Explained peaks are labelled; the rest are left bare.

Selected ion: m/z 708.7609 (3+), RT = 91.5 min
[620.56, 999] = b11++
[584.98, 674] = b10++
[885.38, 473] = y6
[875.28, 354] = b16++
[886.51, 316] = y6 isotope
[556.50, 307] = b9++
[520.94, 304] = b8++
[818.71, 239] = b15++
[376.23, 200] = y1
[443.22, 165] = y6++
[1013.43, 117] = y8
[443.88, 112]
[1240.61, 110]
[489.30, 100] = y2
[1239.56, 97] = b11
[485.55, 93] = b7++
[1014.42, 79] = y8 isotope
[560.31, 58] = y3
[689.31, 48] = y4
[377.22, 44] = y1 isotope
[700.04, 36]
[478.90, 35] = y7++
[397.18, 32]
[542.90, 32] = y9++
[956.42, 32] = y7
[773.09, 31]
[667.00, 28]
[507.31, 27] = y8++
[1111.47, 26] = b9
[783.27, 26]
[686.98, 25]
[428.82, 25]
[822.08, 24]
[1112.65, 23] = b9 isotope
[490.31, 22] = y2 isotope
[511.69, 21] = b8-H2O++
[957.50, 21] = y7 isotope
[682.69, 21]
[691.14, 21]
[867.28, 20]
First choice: [TMT6plex]-IIAEEAIAAGAPVEALK[TMT6plex] (confident, 99%)
Molecular formula: C91[13C]8H168N20[15N]2O28
Precursor error: +0.1 ppm
Matched intensity: 91%
Backbone bonds with an ion: 9 of 16
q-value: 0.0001
Stretches of unproven order: I1-I7, P12-V13

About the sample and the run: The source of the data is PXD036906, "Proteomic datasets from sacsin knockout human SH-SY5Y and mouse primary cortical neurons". Biological source: Mus musculus. Proteolysis was carried out with trypsin. Tandem mass spectra were obtained by CID. MS2 resolution: low (0.5 m/z tolerance).